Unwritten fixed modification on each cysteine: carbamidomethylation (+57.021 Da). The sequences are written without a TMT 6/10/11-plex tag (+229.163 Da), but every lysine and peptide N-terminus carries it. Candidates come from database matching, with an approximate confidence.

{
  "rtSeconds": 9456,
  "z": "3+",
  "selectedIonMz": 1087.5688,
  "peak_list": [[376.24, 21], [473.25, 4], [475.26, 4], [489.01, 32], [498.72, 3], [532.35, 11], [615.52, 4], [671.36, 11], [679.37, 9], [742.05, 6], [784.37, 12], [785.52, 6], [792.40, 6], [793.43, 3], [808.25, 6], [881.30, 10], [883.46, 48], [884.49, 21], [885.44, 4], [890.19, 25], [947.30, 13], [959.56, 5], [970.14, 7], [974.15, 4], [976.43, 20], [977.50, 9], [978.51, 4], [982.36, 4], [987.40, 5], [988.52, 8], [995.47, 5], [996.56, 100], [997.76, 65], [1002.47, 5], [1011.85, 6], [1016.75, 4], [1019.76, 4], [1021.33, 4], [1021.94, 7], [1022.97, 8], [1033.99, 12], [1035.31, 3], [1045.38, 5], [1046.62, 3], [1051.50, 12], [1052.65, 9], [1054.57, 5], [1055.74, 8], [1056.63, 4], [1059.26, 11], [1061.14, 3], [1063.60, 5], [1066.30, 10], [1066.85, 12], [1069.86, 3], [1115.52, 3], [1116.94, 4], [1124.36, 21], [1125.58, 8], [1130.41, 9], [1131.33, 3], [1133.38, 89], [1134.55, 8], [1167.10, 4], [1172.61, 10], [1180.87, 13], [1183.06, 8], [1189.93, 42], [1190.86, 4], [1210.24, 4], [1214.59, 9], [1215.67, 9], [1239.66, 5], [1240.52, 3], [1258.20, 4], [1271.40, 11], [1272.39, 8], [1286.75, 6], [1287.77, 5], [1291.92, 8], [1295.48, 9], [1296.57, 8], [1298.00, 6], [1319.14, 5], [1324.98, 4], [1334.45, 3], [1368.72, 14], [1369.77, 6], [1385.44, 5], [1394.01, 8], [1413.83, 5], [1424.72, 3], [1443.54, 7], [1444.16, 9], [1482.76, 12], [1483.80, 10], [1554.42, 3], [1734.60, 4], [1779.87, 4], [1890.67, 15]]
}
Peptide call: AGDVVLVIPFQNPEEQDEGW[Oxidation]LM[Oxidation]GVK (prob. 70%)
Measured neutral mass: 3259.685 Da
Peak identities: y1 at 376.24, b3 at 473.25, y2 at 475.26, y3 at 532.35, b5 at 671.36, y4 at 679.37, b12++ at 742.05, b6 at 784.37, b6 iso1 at 785.52, y5 at 792.40, y5 iso1 at 793.43, y13-NH3++ or y13-H2O++ at 881.30, b7 at 883.46, b7 iso1 at 884.49, y13++ at 890.19, y14++ at 947.30, y6-H2O at 976.43, b8 at 996.56, y7 at 1051.50, y7 iso1 at 1052.65, y17++ at 1133.38, y18++ at 1189.93, y9 or y20++ at 1295.48, b11 at 1368.72, b11 iso1 at 1369.77, b12 at 1482.76, b12 iso1 at 1483.80

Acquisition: This one is from Mus musculus. Recorded for this sample: strain: C57BL/6J background; material: hippocampus; time: postnatal day 20; extract: total proteome (phospho-enrichment flow-through), high-pH reversed-phase fraction; tmt mix: 5 control and 5 Ndr1/2 double knockout hippocampi; fraction: high-pH fraction 4. Peptides were generated by digestion with trypsin. Acquired on Orbitrap Eclipse with CID. MS2 resolution: low (0.5 m/z tolerance).